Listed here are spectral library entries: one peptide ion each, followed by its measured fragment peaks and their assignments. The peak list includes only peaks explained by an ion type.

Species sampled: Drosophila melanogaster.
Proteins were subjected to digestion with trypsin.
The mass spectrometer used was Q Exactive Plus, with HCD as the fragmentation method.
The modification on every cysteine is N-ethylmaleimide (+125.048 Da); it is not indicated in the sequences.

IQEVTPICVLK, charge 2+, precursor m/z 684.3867
101.071=99 [imm Q]
102.055=89 [imm E]
129.103=178 [y1-H2O+]
147.113=135 [y1+]
173.129=137 [int VT-CO]
201.124=114 [int VT]
225.124=261 [b2-NH3+]
242.150=813 [b2+]
258.109=214 [int QE]
371.193=385 [b3+]
587.323=97 [y4+]
618.838=286 [y10-H2O++]
797.460=520 [y6+]
898.507=494 [y7+]
997.577=326 [y8+]
1126.619=999 [y9+]
1237.653=135 [y10-NH3+]
Match confidence: secure

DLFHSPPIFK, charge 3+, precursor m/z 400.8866
84.081=77 [imm K-NH3]
86.097=269 [imm L/I]
88.040=81 [a1+]
110.072=129 [imm H]
120.081=187 [imm F]
129.103=130 [y1-H2O+]
130.087=74 [y1-NH3+]
147.113=144 [y1+]
201.124=999 [a2+]
211.144=37 [int PI]
225.098=43 [int HS]
229.119=87 [b2+]
257.140=73 [int FH-CO]
285.135=349 [int FH]
294.181=217 [y2+]
301.189=43 [y5++]
354.156=39 [int FHS-H2O]
372.167=88 [int FHS]
404.230=62 [y7-H2O++]
407.266=63 [y3+]
413.235=158 [y7++]
477.764=121 [y8-H2O++]
486.769=201 [y8++]
504.318=167 [y4+]
582.267=26 [b5-H2O+]
600.278=32 [b5+]
601.371=155 [y5+]
688.404=240 [y6+]
Match confidence: secure

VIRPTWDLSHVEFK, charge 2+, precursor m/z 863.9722
120.081=174 [imm F]
129.103=244 [y1-H2O+]
147.113=220 [y1+]
201.124=383 [int LS]
229.119=334 [int DL]
294.181=265 [y2+]
369.262=199 [b3+]
405.213=209 [y3-H2O+]
423.225=312 [y3+]
522.294=178 [y4+]
603.326=241 [b10++]
652.862=216 [b11++]
717.381=999 [b12++]
790.917=532 [b13++]
854.966=284 [precursor-H2O++]
855.470=335 [precursor-H2O++ 13C]
868.463=501 [b7+]
1068.585=178 [b9+]
1304.714=226 [b11+]
Match confidence: secure

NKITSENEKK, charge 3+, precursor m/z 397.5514
84.045=191 [imm E-H2O]
84.082=605 [imm K-NH3]
86.097=683 [imm L/I]
87.056=258 [a1+]
102.056=431 [imm E]
129.103=999 [y1-H2O+]
130.087=147 [y1-NH3+]
147.113=316 [y1+]
226.119=274 [b2-NH3+]
259.651=164 [y4++]
275.208=178 [y2+]
356.230=185 [b3+]
391.876=505 [precursor-NH3+++]
418.212=384 [y7++]
474.754=346 [y8++]
518.294=304 [y4+]
538.801=213 [y9++]
647.335=128 [y5+]
734.369=280 [y6+]
835.415=221 [y7+]
Match confidence: secure

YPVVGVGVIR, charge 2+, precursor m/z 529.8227
86.097=999 [imm L/I]
136.076=795 [imm Y]
169.134=276 [int PV-CO]
171.149=76 [int VV-CO]
175.119=99 [y1+]
197.129=342 [int PV]
199.144=71 [int VV]
233.129=299 [a2+]
261.124=393 [b2+]
296.197=121 [int PVV]
360.192=220 [b3+]
444.293=158 [y4+]
448.290=614 [y9++]
459.261=80 [b4+]
600.383=589 [y6+]
699.452=687 [y7+]
798.520=425 [y8+]
895.573=107 [y9+]
Match confidence: secure

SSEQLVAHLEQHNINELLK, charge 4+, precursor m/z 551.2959
157.061=278 [b2-H2O+]
175.072=698 [b2+]
240.098=433 [int EQ-H2O]
258.109=323 [int EQ]
260.197=246 [y2+]
286.104=313 [b3-H2O+]
496.604=274 [y12+++]
520.284=415 [y13+++]
546.793=226 [precursor-H2O++++]
547.042=276 [precursor-NH3++++]
553.306=322 [y14+++]
591.001=568 [y15+++]
616.367=282 [y5+]
675.874=348 [y11++]
705.712=318 [y18+++]
729.452=347 [y6+]
744.403=571 [y12++]
779.922=999 [y13++]
829.457=801 [y14++]
843.494=473 [y7+]
885.997=590 [y15++]
Match confidence: secure